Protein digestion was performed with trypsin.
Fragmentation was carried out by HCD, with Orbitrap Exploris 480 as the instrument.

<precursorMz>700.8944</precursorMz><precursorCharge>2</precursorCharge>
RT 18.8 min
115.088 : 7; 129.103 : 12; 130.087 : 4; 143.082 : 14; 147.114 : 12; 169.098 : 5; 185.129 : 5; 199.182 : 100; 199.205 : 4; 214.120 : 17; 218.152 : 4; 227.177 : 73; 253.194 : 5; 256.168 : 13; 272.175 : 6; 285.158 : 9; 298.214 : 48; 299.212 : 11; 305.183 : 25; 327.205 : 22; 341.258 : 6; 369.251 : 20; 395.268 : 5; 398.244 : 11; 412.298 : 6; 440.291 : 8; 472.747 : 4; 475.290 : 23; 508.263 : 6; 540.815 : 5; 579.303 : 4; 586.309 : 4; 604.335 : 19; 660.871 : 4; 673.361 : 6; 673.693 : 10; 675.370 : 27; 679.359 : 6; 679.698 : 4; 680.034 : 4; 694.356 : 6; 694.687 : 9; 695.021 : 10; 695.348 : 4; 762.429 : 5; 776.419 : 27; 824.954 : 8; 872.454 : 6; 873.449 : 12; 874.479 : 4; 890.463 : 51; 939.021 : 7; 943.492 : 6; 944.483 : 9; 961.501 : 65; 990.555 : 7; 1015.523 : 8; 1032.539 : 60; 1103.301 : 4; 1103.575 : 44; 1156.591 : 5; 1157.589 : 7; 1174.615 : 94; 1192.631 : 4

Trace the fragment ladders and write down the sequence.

The precursor sits at m/z 700.8944 with charge 2+, so the neutral mass is 1399.774 Da.

In the y series, reading runs from the C-terminus and begins at water plus a proton (19.018):
y1 147.114: +128.096 = K
y2 218.152: +71.038 = A
y3 305.183: +87.031 = S
y5 475.290: +170.107 = possibly A + V, or G + L/I
y6 604.335: +129.045 = E
y7 675.370: +71.035 = A
y8 776.419: +101.049 = T
y9 890.463: +114.044 = N
y10 961.501: +71.038 = A
y11 1032.539: +71.038 = A
y12 1103.575: +71.036 = A
y13 1174.615: +71.040 = A
Delta mass, final y ion to intact peptide (MH+): 226.17 = a gap consistent with L/I + L/I

b series read N-terminus first; origin at a proton (1.007):
b2 227.177: +226.170 = a gap consistent with L/I + L/I
b3 298.214: +71.037 = A
b4 369.251: +71.037 = A
b5 440.291: +71.040 = A

Combined: {226.170}AAAANTAE{170.107}SAK. These steps give only the mass of each gap.

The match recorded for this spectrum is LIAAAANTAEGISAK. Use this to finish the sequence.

Gap 226.170 -> LI (226.168)
Gap 170.107 -> GI (170.106)
The whole peptide comes to 1399.767 Da, against 1399.774 measured.

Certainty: firm
Identified fragments: 147.114 y1 | 218.152 y2 | 305.183 y3 | 475.290 y5 | 604.335 y6 | 675.370 y7 | 776.419 y8 | 890.463 y9 | 961.501 y10 | 1032.539 y11 | 1103.575 y12 | 1174.615 y13 | 227.177 b2 | 298.214 b3 | 369.251 b4 | 440.291 b5 | 129.103 y1-18 | 130.087 y1-17 | 872.454 y9-18 | 943.492 y10-18 | 944.483 y10-17 | 508.263 y11-17^2+ | 1157.589 y13-17 | 579.303 y13-17^2+ | 199.182 a2 | 341.258 a4 | 115.088 int(AA-28) | 143.082 int(AA) | 185.129 int(IA) | 214.120 int(AAA) | 256.168 int(IAA) | 285.158 int(AAAA) | 327.205 int(IAAA)